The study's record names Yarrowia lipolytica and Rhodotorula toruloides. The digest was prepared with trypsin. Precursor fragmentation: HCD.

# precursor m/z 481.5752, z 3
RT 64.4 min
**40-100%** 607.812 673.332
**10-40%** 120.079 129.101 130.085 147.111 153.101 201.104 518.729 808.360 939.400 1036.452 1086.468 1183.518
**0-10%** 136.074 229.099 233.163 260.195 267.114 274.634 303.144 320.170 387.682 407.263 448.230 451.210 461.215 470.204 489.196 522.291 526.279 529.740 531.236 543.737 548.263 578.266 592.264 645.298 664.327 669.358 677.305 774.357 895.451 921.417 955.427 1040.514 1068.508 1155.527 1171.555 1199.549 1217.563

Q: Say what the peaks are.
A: imm(F) = 120.079, y1-H2O = 129.101, y1-NH3 = 130.085, imm(Y) = 136.074, y1 = 147.111, a2 = 201.104, b2 = 229.099, y2 = 260.195, b4²⁺ = 274.634, YR internal = 320.170, b6²⁺ = 387.682, y3 = 407.263, y7²⁺ = 448.230, MYR internal = 451.210, b7²⁺ = 461.215, PEFD internal = 489.196, b8²⁺ = 518.729, y4 = 522.291, y8²⁺ = 526.279, b4-NH3 = 531.236, b4 = 548.263, b9²⁺ = 592.264, y9²⁺ = 607.812, y10-H2O²⁺ = 664.327, y5 = 669.358, y10²⁺ = 673.332, b6 = 774.357, y7 = 895.451, b7 = 921.417, b8 = 1036.452, a9 = 1155.527, b9 = 1183.518

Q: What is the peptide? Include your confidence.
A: {"PMYRPEFDFIK": 0.99}

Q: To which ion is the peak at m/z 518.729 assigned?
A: m/z 518.729 is labelled b8²⁺, which refers to the first 8 residues (PMYRPEFD), charge 2+.

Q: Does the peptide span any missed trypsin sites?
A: Missed sites: 0.

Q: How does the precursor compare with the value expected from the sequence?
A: -1.8 ppm, based on a calculated m/z of 481.5761.